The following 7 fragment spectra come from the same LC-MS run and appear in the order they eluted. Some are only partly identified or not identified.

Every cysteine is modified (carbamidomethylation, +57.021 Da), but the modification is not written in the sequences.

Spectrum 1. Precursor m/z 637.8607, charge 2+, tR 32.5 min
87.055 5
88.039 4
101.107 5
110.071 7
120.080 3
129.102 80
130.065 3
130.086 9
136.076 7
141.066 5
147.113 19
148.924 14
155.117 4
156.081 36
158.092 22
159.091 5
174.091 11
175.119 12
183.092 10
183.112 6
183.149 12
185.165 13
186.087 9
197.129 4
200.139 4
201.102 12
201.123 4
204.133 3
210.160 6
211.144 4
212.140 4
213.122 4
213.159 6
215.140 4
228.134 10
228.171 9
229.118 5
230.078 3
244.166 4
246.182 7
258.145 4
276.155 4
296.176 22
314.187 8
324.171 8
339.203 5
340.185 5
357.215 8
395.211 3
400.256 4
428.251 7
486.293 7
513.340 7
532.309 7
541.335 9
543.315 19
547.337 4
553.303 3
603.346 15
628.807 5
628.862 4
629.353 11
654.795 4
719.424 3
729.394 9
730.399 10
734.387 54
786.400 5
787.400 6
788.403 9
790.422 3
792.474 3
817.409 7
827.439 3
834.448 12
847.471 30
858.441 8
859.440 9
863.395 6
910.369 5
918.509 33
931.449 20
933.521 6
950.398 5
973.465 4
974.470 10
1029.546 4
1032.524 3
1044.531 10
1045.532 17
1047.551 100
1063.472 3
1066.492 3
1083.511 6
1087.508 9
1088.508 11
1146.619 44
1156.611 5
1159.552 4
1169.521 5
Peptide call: KVEAIMAIE(me)TR (probable, 85%)
Mass error: +0.3 ppm
Peaks accounted for:
- y1, 175.119
- y4, 532.309
- y5, 603.346
- y6, 734.387
- y7, 847.471
- y8, 918.509
- y9, 1047.551
- y10, 1146.619
- b2, 228.171
- b3, 357.215
- b4, 428.251
- b5, 541.335
- y1-NH3, 158.092
- y9-H2O, 1029.546
- b2-H2O, 210.160
- b2-NH3, 211.144
- b3-H2O, 339.203
- b3-NH3, 340.185
- a1, 101.107
- a4, 400.256
- a5, 513.340
- precursor-H2O^2, 628.862
- precursor-NH3^2, 629.353

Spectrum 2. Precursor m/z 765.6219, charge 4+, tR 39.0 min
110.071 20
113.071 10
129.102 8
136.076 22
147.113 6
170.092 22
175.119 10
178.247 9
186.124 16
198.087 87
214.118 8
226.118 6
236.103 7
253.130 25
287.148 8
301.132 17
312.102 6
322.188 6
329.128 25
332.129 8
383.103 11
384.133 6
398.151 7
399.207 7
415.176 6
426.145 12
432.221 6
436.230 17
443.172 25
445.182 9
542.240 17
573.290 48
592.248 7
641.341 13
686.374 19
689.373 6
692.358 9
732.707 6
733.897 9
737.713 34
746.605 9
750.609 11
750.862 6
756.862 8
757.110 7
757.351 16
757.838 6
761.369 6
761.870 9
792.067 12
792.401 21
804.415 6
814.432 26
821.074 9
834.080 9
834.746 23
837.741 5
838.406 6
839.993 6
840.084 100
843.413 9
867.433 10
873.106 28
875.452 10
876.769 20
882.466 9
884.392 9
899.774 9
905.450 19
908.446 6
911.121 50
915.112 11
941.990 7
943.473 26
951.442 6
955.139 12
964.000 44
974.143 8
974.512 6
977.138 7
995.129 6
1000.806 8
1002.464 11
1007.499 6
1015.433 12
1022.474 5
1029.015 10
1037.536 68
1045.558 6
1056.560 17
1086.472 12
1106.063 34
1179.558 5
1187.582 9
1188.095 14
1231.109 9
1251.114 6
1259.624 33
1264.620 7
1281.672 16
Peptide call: (+26)-NGMNVGSYHFYRPQTPQLEQLHNFR (probable, 85%)
Mass error: -1.2 ppm
Peaks accounted for:
- y1, 175.119
- y2, 322.188
- y3, 436.230
- y4, 573.290
- y4^2, 287.148
- y5, 686.374
- y6, 814.432
- y7, 943.473
- y8, 1056.560
- y10, 1281.672
- y10^2, 641.341
- y13^2, 804.415
- y14^2, 882.466
- y15^2, 964.000
- y16^2, 1037.536
- y17^2, 1106.063
- y17^3, 737.713
- y18^3, 792.067
- y19^2, 1231.109
- y19^3, 821.074
- y20^2, 1259.624
- y20^3, 840.084
- y21^3, 873.106
- y22^3, 911.121
- b2, 198.087
- b3, 329.128
- b4, 443.172
- b5, 542.240
- b17^2, 1002.464
- y6-NH3^2, 399.207
- y16-NH3^2, 1029.015
- y20-NH3^2, 1251.114
- b3-NH3, 312.102
- b4-NH3, 426.145
- a1, 113.071
- a2, 170.092
- a3, 301.132
- a4, 415.176
- precursor-NH3^4, 761.369
- int. NV-CO, 186.124
- int. NV, 214.118
- int. PQ, 226.118
- int. GSYH, 445.182
- imm(H), 110.071
- imm(Y), 136.076
- y18^3 isotope, 792.401

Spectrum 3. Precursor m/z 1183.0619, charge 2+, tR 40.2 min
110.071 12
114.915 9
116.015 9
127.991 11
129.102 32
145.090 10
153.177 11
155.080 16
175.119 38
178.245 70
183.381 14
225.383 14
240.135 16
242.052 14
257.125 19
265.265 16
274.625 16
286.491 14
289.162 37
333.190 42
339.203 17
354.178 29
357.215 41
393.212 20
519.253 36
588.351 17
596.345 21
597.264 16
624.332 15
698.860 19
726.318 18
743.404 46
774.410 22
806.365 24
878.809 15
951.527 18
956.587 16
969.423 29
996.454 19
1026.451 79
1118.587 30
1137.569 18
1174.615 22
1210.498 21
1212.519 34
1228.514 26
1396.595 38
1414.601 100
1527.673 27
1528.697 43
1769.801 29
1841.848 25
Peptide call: KIDPAANQIWW(ox)GYGTETENR (uncertain, 40%); or KIDPAANQIW(ox)WGYGTETENR (outside chance, 35%)
Peaks accounted for, assuming the first:
- y1, 175.119
- y2, 289.162
- y4, 519.253
- y7, 806.365
- y8, 969.423
- y9, 1026.451
- y10, 1228.514
- y11, 1414.601
- y12, 1527.673
- y14, 1769.801
- b3, 357.215
- b6, 596.345
- b9, 951.527
- b12^2, 698.860
- y10-H2O, 1210.498
- y11-H2O, 1396.595
- y17-NH3^2, 996.454
- b3-H2O, 339.203
- int. PAA, 240.135
- int. AAN, 257.125
- int. PAAN, 354.178

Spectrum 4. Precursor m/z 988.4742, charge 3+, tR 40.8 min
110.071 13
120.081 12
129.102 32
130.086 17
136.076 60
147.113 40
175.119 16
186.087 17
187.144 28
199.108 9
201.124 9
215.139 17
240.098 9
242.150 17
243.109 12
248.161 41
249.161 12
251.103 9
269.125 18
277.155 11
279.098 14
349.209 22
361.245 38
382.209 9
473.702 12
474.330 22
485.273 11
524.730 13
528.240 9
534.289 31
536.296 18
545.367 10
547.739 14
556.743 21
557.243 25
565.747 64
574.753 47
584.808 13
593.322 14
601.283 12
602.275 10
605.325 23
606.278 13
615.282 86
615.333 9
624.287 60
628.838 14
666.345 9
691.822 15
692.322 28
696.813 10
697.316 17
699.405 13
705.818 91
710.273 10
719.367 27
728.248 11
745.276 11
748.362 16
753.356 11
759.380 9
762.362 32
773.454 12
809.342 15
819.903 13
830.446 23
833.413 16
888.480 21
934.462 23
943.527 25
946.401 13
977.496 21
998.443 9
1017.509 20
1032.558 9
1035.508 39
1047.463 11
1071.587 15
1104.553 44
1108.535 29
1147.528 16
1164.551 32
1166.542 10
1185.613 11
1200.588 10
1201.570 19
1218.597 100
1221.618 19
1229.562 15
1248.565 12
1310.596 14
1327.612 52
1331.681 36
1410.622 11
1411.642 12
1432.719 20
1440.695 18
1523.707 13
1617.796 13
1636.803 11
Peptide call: (ac)-NTADHEVHTTVYLIYETTNNAGQTTK (favoured, 70%)
Peaks accounted for:
- y1, 147.113
- y2, 248.161
- y3, 349.209
- y5, 534.289
- y6, 605.325
- y7, 719.367
- y8, 833.413
- y9, 934.462
- y10, 1035.508
- y11, 1164.551
- y12, 1327.612
- y13, 1440.695
- b6, 710.273
- b7, 809.342
- b8, 946.401
- b8^2, 473.702
- b10^2, 574.753
- b11^2, 624.287
- b12, 1410.622
- b12^2, 705.818
- b13, 1523.707
- b13^2, 762.362
- b14, 1636.803
- y1-H2O, 129.102
- y1-NH3, 130.086
- y11-NH3, 1147.528
- y12-NH3, 1310.596
- b2-H2O, 240.098
- b10-H2O^2, 565.747
- b11-H2O, 1229.562
- b11-H2O^2, 615.282
- b12-H2O^2, 696.813
- b13-H2O^2, 753.356
- int. NA, 186.087
- int. TV, 201.124
- int. NAG, 243.109
- int. YL-CO, 249.161
- int. YL, 277.155
- imm(H), 110.071
- imm(Y), 136.076

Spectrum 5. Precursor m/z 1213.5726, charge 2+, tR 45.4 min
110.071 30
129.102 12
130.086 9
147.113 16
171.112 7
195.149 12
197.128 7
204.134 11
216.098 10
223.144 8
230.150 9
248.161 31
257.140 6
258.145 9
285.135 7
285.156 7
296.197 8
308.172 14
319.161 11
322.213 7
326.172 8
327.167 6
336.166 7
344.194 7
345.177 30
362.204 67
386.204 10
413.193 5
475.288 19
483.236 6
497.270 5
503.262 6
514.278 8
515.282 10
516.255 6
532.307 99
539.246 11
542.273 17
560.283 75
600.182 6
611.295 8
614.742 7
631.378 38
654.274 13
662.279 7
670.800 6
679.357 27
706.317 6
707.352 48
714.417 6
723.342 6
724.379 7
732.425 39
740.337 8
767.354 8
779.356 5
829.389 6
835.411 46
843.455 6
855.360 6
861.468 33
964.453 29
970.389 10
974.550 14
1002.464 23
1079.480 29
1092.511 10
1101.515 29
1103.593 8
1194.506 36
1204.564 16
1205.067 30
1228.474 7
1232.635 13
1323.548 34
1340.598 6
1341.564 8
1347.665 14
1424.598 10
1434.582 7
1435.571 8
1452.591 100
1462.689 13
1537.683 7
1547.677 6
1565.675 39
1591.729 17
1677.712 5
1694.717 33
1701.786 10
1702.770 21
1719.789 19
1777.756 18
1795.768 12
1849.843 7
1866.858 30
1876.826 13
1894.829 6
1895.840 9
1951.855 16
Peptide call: E(-h2o)IPTHFQEDDEEIETVGINTK (uncertain, 60%); or EIPT(-h2o)HFQEDDEEIETVGINTK (outside chance, 25%)
Peaks accounted for, assuming the first:
- y1, 147.113
- y2, 248.161
- y3, 362.204
- y4, 475.288
- y5, 532.307
- y6, 631.378
- y7, 732.425
- y8, 861.468
- y9, 974.550
- y10, 1103.593
- y11, 1232.635
- y12, 1347.665
- y13, 1462.689
- y14, 1591.729
- y15, 1719.789
- y16, 1866.858
- y17^2, 1002.464
- y19^2, 1101.515
- b5, 560.283
- b6, 707.352
- b7, 835.411
- b8, 964.453
- b9, 1079.480
- b10, 1194.506
- b11, 1323.548
- b11^2, 662.279
- b12, 1452.591
- b13, 1565.675
- b14, 1694.717
- b15, 1795.768
- b16, 1894.829
- b17, 1951.855
- y1-H2O, 129.102
- y1-NH3, 130.086
- y2-H2O, 230.150
- y3-H2O, 344.194
- y3-NH3, 345.177
- y5-NH3, 515.282
- y7-H2O, 714.417
- y8-H2O, 843.455
- y13-NH3^2, 723.342
- y15-H2O, 1701.786
- y15-NH3, 1702.770
- y16-NH3, 1849.843
- y19-H2O^2, 1092.511
- b5-H2O, 542.273
- b12-H2O, 1434.582
- b12-NH3, 1435.571
- b13-H2O, 1547.677
- b15-H2O, 1777.756
- b16-H2O, 1876.826
- a2, 197.128
- a6, 679.357
- a12, 1424.598
- a13, 1537.683
- precursor-H2O^2, 1204.564
- precursor-NH3^2, 1205.067
- int. GI, 171.112
- int. NT, 216.098
- int. HF-CO, 257.140
- int. TVG, 258.145
- int. HF, 285.135
- int. GIN, 285.156
- int. PTH, 336.166
- int. GINT, 386.204
- int. HFQ, 413.193
- int. PTHF, 483.236
- int. PTHFQ, 611.295
- int. PTHFQE, 740.337
- imm(H), 110.071
- b16 isotope, 1895.840

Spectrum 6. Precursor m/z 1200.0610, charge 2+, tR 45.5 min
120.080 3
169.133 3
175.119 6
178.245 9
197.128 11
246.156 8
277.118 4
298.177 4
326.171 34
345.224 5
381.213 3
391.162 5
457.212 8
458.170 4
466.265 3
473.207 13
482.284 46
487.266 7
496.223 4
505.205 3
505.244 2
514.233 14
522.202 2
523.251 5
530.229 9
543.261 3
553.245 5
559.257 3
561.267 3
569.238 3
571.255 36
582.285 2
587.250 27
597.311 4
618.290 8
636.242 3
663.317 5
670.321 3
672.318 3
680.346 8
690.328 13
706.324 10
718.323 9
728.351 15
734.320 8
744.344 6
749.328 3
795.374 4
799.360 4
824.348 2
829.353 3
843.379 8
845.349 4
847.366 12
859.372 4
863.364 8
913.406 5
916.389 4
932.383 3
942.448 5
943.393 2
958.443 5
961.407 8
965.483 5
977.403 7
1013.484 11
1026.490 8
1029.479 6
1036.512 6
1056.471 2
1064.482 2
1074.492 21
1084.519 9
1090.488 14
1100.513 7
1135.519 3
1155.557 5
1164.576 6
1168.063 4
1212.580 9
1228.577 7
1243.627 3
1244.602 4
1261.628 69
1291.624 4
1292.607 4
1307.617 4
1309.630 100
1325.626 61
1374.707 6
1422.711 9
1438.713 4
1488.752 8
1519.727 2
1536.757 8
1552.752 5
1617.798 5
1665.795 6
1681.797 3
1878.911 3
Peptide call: (+26)-LGEMGGFENLP(ox)GAAAVDMDHVAR (uncertain, 45%); or (+26)-LGEM(ox)GGFENLPGAAAVDMDHVAR (uncertain, 40%)
Peaks accounted for, assuming the first:
- y1, 175.119
- y2, 246.156
- y3, 345.224
- y4, 482.284
- y5, 597.311
- y6, 728.351
- y7, 843.379
- y8, 942.448
- y9, 1013.484
- y10, 1084.519
- y11, 1155.557
- y12, 1212.580
- y13, 1325.626
- y13^2, 663.317
- y14, 1438.713
- y15, 1552.752
- y16, 1681.797
- b2, 197.128
- b3, 326.171
- b4, 457.212
- b5, 514.233
- b6, 571.255
- b7, 718.323
- b8, 847.366
- b9, 961.407
- b10, 1074.492
- y13-H2O, 1307.617
- b5-H2O, 496.223
- b6-H2O, 553.245
- b8-H2O, 829.353
- b9-H2O, 943.393
- a2, 169.133
- a3, 298.177
- a6, 543.261
- a7, 690.328
- int. FE, 277.118
- int. FEN, 391.162
- imm(F), 120.080

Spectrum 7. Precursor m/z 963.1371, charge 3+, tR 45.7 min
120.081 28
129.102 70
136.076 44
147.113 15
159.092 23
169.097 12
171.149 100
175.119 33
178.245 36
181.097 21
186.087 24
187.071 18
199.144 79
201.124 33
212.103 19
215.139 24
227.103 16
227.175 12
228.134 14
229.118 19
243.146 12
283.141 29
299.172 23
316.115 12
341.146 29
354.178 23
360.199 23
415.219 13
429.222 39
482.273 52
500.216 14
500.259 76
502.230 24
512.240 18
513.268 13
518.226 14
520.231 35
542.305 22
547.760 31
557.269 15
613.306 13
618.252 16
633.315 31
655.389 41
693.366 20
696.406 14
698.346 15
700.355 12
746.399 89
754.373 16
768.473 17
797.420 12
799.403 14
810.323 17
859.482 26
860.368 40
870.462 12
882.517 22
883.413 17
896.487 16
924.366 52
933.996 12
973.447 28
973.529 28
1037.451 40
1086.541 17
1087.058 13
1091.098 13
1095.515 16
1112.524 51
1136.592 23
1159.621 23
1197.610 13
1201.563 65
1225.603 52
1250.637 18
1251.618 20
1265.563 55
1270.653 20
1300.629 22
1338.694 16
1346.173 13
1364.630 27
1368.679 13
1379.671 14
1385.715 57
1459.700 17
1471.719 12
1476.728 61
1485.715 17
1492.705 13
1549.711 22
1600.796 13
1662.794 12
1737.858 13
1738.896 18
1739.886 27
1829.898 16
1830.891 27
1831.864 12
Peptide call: DAENKPVEGTAILGQVDILNM(diox)M(ox)PNNR (probable, 90%)
Mass error: +1.5 ppm
Peaks accounted for:
- y1, 175.119
- y4, 500.259
- y6, 810.323
- y7, 924.366
- y8, 1037.451
- y10, 1265.563
- y11, 1364.630
- y13, 1549.711
- y14, 1662.794
- b2, 187.071
- b3, 316.115
- b7, 754.373
- b8, 883.413
- b11, 1112.524
- b12, 1225.603
- b12^2, 613.306
- b13, 1338.694
- b17, 1737.858
- y7-CH4SO, 860.368
- y8-CH4SO, 973.447
- y9-CH4SO, 1086.541
- y10-CH4SO, 1201.563
- y11-CH4SO, 1300.629
- y13-CH4SO, 1485.715
- y16-NH3, 1829.898
- b10-H2O^2, 512.240
- b11-H2O^2, 547.760
- a12, 1197.610
- int. LGQ, 299.172
- y16-NH3 isotope, 1830.891

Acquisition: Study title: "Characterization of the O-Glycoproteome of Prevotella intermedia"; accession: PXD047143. Source species: Prevotella intermedia ATCC 25611 = DSM 20706. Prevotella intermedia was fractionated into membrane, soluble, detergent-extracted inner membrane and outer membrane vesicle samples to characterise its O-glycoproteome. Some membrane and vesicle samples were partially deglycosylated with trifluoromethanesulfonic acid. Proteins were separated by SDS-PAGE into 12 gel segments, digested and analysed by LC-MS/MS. Sample details: strain: ATCC 25611. Digestion was done with trypsin. The instrument in this experiment was Orbitrap Fusion Lumos.